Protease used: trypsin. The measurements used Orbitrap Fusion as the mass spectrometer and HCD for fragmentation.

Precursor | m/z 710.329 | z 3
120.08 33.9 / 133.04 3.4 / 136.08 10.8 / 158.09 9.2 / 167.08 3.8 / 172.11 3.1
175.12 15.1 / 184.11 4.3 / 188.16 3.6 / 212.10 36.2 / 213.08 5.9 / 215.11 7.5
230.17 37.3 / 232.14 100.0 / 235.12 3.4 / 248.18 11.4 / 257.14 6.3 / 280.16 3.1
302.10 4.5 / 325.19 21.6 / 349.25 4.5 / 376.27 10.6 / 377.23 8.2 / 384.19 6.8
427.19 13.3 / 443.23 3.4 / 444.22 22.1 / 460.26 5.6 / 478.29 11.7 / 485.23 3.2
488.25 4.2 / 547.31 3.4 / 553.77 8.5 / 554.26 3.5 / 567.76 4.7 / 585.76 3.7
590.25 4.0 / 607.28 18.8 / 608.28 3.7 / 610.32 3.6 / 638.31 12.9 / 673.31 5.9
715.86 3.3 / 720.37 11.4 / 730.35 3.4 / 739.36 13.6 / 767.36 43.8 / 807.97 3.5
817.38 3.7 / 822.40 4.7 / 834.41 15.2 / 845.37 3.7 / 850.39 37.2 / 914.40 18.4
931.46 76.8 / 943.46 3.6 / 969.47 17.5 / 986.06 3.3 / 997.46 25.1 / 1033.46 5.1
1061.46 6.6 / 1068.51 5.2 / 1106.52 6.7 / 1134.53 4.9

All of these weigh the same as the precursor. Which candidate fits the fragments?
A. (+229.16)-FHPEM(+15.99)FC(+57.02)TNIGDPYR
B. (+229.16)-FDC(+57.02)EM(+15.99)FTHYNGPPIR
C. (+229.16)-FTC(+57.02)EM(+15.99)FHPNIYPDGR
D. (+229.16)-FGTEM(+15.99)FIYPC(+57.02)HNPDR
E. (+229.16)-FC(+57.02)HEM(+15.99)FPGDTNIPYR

Pick C, (+229.16)-FTC(+57.02)EM(+15.99)FHPNIYPDGR.

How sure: confident
Matched peaks:
F immonium	120.08
C(cam) immonium	133.04
Y immonium	136.08
y1-NH3	158.09
y1	175.12
int PN-CO	184.11
int PN	212.10
y2-NH3	215.11
whole tag	230.17
y2	232.14
int HP	235.12
int PNI	325.19
a1	349.25
b1	377.23
y4-NH3	427.19
y4	444.22
b2	478.29
int PNIY	488.25
y5-NH3	590.25
y5	607.28
a3	610.32
b3	638.31
y11-NH3++	673.31
y6	720.37
a4	739.36
b4	767.36
y7-NH3	817.38
y7	834.41
b5-CH4SO	850.39
b5	914.40
y8	931.46
b6-CH4SO	997.46
a6	1033.46
b6	1061.46
y9	1068.51
b7-CH4SO	1134.53